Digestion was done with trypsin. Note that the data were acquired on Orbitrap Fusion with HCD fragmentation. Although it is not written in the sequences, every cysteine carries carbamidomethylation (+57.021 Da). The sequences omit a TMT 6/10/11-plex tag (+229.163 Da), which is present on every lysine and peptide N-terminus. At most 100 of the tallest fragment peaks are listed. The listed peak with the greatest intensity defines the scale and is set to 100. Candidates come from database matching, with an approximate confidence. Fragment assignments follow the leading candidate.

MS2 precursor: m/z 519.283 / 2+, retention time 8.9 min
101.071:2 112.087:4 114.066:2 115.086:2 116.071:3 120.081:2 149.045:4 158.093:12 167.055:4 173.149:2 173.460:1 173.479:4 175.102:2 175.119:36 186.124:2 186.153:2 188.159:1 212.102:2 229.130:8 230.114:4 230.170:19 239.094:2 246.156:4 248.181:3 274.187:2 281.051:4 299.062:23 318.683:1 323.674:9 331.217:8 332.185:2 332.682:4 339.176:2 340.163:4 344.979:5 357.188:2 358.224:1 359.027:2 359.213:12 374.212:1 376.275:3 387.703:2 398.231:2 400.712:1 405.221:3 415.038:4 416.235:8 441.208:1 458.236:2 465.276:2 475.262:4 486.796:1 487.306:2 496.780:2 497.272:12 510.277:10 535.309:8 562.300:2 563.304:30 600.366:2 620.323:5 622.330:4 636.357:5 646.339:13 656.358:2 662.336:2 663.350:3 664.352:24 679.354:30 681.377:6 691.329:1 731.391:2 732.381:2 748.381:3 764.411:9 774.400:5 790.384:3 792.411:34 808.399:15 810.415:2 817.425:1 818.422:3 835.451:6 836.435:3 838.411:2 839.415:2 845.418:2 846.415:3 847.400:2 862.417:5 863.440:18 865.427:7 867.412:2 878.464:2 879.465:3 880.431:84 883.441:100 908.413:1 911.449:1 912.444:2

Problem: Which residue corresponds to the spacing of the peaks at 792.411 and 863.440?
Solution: Taking the difference yields 71.029, in agreement with alanine (A), residue mass 71.037.

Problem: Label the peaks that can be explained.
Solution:
mz,ion
101.07,immonium Q
112.09,immonium R-NH3
120.08,immonium F
158.09,y1-NH3
175.12,y1
229.13,y2-NH3
230.17,cleaved tag
246.16,y2
331.22,a1
357.19,y3-NH3
359.21,b1
374.21,y3
416.24,b2
458.24,y4-NH3
475.26,y4
510.28,precursor-H2O++
535.31,a3
563.30,b3
622.33,y5
636.36,a4
646.34,b4-H2O
664.35,b4
679.35,y6
764.41,a5
774.40,b5-H2O
792.41,b5
835.45,a6
846.42,b6-NH3
863.44,b6

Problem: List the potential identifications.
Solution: EGFTQAR 99%

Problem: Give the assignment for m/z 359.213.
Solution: m/z 359.213 is b1: the first residue (E), charge 1+.

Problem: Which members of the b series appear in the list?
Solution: b1, b2, b3, b4, b5 and b6.